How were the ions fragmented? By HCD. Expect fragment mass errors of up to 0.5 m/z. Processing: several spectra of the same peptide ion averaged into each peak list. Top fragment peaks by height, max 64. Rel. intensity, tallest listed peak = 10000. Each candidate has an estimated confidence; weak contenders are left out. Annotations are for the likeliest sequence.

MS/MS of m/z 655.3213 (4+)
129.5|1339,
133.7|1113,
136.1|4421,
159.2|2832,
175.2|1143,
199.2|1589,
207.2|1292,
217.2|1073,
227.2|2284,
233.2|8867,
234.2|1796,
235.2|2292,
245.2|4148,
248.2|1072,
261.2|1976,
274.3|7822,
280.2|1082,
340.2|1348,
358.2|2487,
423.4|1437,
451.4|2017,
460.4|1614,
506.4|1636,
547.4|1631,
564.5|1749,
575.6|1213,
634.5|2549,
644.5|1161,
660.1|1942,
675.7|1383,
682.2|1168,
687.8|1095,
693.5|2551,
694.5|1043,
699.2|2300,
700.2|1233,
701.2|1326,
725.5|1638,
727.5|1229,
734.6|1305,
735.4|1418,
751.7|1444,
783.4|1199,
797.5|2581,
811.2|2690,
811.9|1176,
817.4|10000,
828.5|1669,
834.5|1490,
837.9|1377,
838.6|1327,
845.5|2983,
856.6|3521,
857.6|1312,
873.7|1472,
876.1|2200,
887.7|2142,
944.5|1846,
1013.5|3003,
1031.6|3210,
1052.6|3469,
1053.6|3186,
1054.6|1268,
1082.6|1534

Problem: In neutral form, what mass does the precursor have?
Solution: 2617.256 Da, where the mass equals 4 times (m/z − 1.00728).

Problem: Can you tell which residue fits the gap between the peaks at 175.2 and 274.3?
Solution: Observed 99.1, residue mass 99.1, matched to valine (V).

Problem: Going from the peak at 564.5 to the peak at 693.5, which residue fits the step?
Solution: gap=129.0; residue=glutamate (E); residue mass=129.0

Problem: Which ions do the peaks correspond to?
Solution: 136.1 is immonium Y, 159.2 is immonium W, 175.2 is y1, 274.3 is y2, 423.4 is a4 or y8++, 451.4 is b4, 460.4 is y4, 547.4 is y5, 564.5 is b5, 634.5 is y6, 693.5 is b6, 694.5 is b6 iso1, 828.5 is a7 or y8-NH3, 837.9 is b14++, 845.5 is y8, 856.6 is b7, 857.6 is b7 iso1, 887.7 is b15++, 944.5 is y9, 1082.6 is b9

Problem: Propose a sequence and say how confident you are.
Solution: SLLHIEYPEWPDHGVPNSSADVR (0.99)

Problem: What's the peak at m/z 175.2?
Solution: m/z 175.2 represents y1, namely the last residue (R), charge 1+.